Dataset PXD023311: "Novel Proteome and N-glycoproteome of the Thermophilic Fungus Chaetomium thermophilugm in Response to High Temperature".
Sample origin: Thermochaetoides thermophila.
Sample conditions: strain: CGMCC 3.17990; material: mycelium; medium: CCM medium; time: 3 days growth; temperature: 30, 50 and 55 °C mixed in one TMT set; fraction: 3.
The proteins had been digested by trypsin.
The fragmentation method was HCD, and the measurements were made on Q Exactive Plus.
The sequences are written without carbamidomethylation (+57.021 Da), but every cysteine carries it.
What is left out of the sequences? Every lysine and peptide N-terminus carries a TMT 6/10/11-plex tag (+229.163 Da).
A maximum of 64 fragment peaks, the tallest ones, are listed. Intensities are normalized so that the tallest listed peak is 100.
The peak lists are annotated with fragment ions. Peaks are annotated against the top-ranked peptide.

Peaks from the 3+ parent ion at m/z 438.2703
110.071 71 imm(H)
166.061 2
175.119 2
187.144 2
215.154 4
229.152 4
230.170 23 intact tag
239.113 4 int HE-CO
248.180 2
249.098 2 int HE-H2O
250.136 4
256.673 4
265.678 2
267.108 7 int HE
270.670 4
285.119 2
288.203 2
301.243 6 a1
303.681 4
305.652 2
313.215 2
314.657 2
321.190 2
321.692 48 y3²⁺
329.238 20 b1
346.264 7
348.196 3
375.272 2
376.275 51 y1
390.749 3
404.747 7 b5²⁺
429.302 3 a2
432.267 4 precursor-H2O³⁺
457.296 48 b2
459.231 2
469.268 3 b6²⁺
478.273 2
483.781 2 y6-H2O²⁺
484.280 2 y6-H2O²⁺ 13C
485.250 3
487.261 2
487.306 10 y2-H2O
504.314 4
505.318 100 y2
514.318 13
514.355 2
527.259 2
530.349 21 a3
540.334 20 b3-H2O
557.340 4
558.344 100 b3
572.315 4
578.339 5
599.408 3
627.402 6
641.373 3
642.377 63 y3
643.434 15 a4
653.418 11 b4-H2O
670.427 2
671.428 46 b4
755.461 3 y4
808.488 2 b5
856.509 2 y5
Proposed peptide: VQTIHEK
Conf.: 0.99
Other possibilities: none
Elemental formula: C53[13C]8H103N13[15N]2O16; Calculated monoisotopic mass: 1311.7916 Da; Error: -1.9 ppm; Explained intensity: 85%; Bond coverage: 6 of 6; Source protein: non-specific serine/threonine protein kinase (CTHT_0045140, G0S9A6); Position in protein: 106-112; Protein's organism: Chaetomium thermophilum; Precursor neutral mass: 1311.789 Da; Residues whose order the peaks leave open: none